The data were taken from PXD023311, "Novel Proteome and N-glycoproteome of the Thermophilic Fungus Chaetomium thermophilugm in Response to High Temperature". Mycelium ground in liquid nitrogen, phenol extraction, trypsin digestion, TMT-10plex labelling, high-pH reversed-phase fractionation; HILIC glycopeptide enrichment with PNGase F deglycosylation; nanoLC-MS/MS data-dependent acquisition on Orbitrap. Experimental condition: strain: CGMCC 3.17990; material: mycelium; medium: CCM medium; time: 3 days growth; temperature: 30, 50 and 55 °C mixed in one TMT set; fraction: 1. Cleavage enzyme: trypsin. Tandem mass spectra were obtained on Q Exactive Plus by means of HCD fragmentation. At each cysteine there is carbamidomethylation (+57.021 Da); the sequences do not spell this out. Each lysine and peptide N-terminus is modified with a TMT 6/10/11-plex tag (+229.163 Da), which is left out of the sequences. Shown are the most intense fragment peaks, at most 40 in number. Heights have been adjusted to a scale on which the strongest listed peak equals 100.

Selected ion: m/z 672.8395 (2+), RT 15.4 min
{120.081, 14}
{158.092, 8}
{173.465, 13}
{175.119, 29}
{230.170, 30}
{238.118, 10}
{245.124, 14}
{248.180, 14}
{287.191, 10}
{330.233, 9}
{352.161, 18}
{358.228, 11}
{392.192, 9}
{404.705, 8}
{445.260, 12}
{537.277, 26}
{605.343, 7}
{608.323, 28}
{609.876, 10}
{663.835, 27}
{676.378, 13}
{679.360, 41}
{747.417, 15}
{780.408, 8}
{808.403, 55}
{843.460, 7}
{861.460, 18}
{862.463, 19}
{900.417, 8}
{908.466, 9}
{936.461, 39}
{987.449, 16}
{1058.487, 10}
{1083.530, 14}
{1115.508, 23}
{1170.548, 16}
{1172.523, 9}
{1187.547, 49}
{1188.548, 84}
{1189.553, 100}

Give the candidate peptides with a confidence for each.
{"GASYAEQFSR": "near certain"}

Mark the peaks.
b6 at 808.40 | b5 at 679.36 | b7 at 936.46 | tag ion at 230.17 | y1 at 175.12 | b4 at 608.32 | precursor-H2O^2 at 663.84 | y4 at 537.28 | y8 at 987.45 | F immonium at 120.08 | b8 at 1083.53 | y2-NH3 at 245.12 | b3 at 445.26 | b2 at 358.23 | y9 at 1058.49 | b1 at 287.19 | a7 at 908.47 | y3-NH3 at 392.19 | a2 at 330.23 | y7 at 900.42 | a6 at 780.41 | y1-NH3 at 158.09